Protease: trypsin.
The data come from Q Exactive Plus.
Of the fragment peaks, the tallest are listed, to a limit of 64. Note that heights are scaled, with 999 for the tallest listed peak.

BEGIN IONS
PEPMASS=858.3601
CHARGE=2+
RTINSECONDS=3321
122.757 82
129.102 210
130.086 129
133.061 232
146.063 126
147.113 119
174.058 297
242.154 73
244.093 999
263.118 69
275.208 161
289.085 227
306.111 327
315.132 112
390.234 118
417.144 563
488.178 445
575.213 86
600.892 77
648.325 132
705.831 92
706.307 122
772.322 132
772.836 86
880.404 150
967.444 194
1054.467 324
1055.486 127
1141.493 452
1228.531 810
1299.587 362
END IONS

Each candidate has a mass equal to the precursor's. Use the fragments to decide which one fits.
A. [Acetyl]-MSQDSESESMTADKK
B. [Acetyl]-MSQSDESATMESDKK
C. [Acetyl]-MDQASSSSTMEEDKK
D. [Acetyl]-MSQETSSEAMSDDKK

Choice C ([Acetyl]-MDQASSSSTMEEDKK). b and y ions with a match: 4 for A, 4 for B, 15 for C and 4 for D.

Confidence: 99%
Fragment matches:
- y1, 147.113
- y2, 275.208
- y3, 390.234
- y5, 648.325
- y7, 880.404
- y8, 967.444
- y9, 1054.467
- y10, 1141.493
- y11, 1228.531
- y12, 1299.587
- b1, 174.058
- b2, 289.085
- b3, 417.144
- b4, 488.178
- b5, 575.213
- y1-H2O, 129.102
- y1-NH3, 130.086
- a1, 146.063
- DQ internal, 244.093
- DQA internal, 315.132